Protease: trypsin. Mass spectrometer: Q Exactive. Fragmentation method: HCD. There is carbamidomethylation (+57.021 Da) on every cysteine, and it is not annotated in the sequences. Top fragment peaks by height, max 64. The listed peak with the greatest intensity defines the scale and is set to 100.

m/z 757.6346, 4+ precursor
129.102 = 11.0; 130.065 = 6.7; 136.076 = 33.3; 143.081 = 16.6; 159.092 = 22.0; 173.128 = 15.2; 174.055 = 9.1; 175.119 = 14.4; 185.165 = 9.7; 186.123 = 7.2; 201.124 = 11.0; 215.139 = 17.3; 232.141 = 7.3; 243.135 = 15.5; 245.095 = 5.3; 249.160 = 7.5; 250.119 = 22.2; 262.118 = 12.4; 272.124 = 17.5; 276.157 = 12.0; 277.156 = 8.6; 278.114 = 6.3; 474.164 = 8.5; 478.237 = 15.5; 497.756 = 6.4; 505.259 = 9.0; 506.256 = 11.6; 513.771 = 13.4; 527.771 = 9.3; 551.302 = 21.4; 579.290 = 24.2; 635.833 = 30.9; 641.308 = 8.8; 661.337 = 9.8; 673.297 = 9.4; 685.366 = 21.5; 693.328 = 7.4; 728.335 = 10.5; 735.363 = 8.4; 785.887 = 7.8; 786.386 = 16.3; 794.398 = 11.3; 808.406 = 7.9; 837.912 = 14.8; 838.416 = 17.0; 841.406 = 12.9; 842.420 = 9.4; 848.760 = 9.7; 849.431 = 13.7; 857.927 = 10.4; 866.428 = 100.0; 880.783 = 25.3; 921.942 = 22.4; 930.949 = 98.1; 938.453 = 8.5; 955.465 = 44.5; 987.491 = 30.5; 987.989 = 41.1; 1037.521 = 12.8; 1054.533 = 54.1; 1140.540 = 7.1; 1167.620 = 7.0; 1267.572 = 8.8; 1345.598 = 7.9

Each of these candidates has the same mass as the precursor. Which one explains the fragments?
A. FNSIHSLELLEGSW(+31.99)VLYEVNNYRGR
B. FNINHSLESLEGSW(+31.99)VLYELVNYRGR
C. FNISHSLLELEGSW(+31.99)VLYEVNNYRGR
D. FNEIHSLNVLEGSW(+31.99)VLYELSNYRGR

Chosen: D (FNEIHSLNVLEGSW(+31.99)VLYELSNYRGR). Number of matched b and y ions: 5 for A, 7 for B, 5 for C and 21 for D.

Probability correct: 90%
Peak labels:
* 175.119 = y1
* 232.141 = y2
* 551.302 = y4
* 276.157 = y4(2+)
* 497.756 = y8(2+)
* 579.290 = y9(2+)
* 635.833 = y10(2+)
* 685.366 = y11(2+)
* 794.398 = y12(2+)
* 837.912 = y13(2+)
* 866.428 = y14(2+)
* 930.949 = y15(2+)
* 987.491 = y16(2+)
* 262.118 = b2
* 641.308 = b5
* 728.335 = b6
* 955.465 = b8
* 478.237 = b8(2+)
* 1054.533 = b9
* 527.771 = b9(2+)
* 1167.620 = b10
* 735.363 = y6-NH3
* 1140.540 = y9-NH3
* 785.887 = y12-NH3(2+)
* 921.942 = y15-H2O(2+)
* 245.095 = b2-NH3
* 173.128 = SL-CO internal
* 201.124 = SL internal
* 215.139 = EI-CO internal
* 243.135 = EI internal
* 249.160 = LY-CO internal
* 250.119 = NY-CO internal
* 277.156 = LY internal
* 278.114 = NY internal
* 136.076 = immonium Y
* 159.092 = immonium W
* 838.416 = y13(2+) 13C
* 987.989 = y16(2+) 13C